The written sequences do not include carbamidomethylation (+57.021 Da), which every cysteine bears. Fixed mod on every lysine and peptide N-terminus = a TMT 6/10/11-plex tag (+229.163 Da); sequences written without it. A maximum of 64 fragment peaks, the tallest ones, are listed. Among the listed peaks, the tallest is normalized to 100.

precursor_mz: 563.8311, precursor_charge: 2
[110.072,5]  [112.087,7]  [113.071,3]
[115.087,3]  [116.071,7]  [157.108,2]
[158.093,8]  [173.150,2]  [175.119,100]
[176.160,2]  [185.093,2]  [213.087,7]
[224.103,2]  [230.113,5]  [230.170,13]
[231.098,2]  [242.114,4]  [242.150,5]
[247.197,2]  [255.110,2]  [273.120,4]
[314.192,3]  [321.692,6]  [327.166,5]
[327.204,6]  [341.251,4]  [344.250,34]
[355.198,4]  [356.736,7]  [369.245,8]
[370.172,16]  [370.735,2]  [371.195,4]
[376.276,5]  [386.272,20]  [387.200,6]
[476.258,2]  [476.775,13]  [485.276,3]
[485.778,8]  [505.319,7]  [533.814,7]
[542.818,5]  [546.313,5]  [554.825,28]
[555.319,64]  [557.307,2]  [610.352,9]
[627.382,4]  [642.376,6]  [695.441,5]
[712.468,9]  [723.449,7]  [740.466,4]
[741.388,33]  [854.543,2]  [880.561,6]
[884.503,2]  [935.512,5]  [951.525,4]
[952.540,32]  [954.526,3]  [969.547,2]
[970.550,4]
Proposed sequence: RPSGIPDR (fairly high)
Mods: only the fixed ones | Chemical formula: C45[13C]4H84N15[15N]O14 | Explained intensity: 68% | Backbone bonds with an ion: 5 of 7 | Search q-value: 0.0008 | Precursor neutral mass: 1125.648 Da
What each peak is: 175.119 -> y1; 555.319 -> precursor-NH3(2+); 741.388 -> y7; 952.540 -> b7; 554.825 -> precursor-H2O(2+); 386.272 -> b1; 370.172 -> y3-NH3; 476.775 -> b7(2+); 230.170 -> intact tag; 610.352 -> b4-NH3; 712.468 -> a5; 158.093 -> y1-NH3; 112.087 -> imm R-NH3; 213.087 -> int. PD; 387.200 -> y3; 935.512 -> b7-NH3; 740.466 -> b5; 355.198 -> int. PSGI; 371.195 -> y7(2+); 273.120 -> y2-NH3; 242.114 -> int. PSG; 627.382 -> b4; 314.192 -> b4(2+); 185.093 -> int. PS; 370.735 -> b5(2+); 224.103 -> int. PSG-H2O; 157.108 -> y1-H2O; 557.307 -> y5

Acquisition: In terms of species, the sample is from Felis catus. Sample conditions: material: serum. Digestion: trypsin. Instrument = Q Exactive.